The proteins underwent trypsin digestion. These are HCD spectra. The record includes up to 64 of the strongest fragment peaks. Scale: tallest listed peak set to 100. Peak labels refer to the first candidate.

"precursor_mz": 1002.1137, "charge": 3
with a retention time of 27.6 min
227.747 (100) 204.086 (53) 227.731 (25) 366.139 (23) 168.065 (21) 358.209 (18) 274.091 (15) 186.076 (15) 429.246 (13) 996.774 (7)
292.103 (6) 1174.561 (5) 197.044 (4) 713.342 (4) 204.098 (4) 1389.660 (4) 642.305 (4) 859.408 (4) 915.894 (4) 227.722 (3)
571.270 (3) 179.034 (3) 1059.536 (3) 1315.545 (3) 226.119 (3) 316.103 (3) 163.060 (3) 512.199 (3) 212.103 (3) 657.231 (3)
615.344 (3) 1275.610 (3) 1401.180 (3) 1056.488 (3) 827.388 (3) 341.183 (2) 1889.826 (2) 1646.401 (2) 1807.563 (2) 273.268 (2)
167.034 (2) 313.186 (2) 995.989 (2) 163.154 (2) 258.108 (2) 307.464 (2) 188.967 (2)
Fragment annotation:
358.209 y3
429.246 y4
615.344 y6
859.408 y8
1059.536 y10
1174.561 y11
1275.610 y12
1389.660 y13
313.186 b3
571.270 b5
642.305 b6
713.342 b7
827.388 b8
341.183 y3-NH3
Rank 1: ALQEEAANSADDQSGGANTDSLDESVAPNK
Estimated confidence: high
Molecular formula: C119H190N36O55
Mass error: +0.5 ppm
Backbone bonds with an ion: 13 of 29
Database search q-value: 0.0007
Order not shown by the fragments: A1-Q3, S9-A17, S21-L22, D23-E24, S25-V26, P28-K30